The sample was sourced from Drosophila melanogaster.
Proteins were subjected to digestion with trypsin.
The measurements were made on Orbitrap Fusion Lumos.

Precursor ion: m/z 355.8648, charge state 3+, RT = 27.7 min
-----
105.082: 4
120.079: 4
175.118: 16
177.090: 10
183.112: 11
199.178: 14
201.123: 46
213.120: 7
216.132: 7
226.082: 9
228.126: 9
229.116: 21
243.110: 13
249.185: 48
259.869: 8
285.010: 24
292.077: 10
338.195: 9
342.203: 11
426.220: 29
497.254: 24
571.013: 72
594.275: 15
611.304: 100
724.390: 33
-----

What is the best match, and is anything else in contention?
LDLINAGGHR, probability 99%

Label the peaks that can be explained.
175.118	y_1
426.220	y_4
497.254	y_5
611.304	y_6
724.390	y_7
229.116	b_2
342.203	b_3
594.275	y_6-NH3
201.123	a_2
243.110	int(NAG)